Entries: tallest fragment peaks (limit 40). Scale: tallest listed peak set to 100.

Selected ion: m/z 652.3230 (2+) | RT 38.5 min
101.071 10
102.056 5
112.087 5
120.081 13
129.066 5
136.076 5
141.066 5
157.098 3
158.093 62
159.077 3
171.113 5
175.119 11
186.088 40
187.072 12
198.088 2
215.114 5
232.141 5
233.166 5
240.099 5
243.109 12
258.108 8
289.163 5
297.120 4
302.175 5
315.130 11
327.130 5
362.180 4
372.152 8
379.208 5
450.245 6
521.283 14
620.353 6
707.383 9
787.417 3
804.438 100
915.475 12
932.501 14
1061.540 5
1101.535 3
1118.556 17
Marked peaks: y1 = 175.119; y2 = 232.141; y3 = 379.208; y4 = 450.245; y5 = 521.283; y6 = 620.353; y7 = 707.383; y8 = 804.438; y9 = 932.501; y10 = 1061.540; y11 = 1118.556; b2 = 186.088; b3 = 243.109; b4 = 372.152; y3-NH3 = 362.180; y8-NH3 = 787.417; y9-NH3 = 915.475; y11-NH3 = 1101.535; a2 = 158.093; a3 = 215.114; internal AG = 129.066; internal GE-CO = 159.077; internal VA = 171.113; internal GE = 187.072; internal EQ-H2O = 240.099; internal EQ = 258.108; internal GEQ-H2O = 297.120; internal GEQ = 315.130; Q immonium = 101.071; E immonium = 102.056; R-NH3 immonium = 112.087; F immonium = 120.081
Peptide call: [Carbamidomethyl]-GAGEQPSVAAFGR, 0.70

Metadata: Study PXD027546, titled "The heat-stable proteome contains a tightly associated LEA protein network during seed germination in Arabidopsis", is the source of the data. Origin (species): Arabidopsis thaliana. Experimental condition: strain: Col-0; genotype: wild type; extract: heat-stable protein fraction. Proteins were proteolysed with trypsin. Fragmentation was carried out by HCD, with Q Exactive HF as the instrument.